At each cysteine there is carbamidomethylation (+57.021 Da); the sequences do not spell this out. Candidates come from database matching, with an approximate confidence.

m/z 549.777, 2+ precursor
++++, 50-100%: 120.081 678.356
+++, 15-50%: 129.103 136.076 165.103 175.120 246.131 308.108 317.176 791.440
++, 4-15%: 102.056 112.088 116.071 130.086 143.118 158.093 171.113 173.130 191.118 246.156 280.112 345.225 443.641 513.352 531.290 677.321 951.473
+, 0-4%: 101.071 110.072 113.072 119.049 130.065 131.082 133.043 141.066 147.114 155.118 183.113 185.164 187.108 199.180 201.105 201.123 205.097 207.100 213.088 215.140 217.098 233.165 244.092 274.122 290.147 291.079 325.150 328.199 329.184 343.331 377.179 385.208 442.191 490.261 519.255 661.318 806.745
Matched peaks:
immonium E 102.056
immonium R-NH3 112.088
immonium F 120.081
immonium C(cam) 133.043
internal GI-CO 143.118
y1-NH3 158.093
internal GI 171.113
y1 175.120
internal FG 205.097
internal GEG 244.092
internal CI 274.122
a2 280.112
b2 308.108
y3-NH3 328.199
y3 345.225
y5 531.290
y6 678.356
y7 791.440
y8 951.473
ID: FCIFGEGIR [secure, 99%]
Protein match: Heptaprenyl diphosphate synthase component I (HMPREF9195_02204, A0AA87TFJ6)

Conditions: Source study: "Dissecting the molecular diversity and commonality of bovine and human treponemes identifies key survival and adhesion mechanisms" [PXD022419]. Recorded for this sample: material: cell pellet. Peptides were generated by digestion with trypsin. The measurements were made on Q Exactive.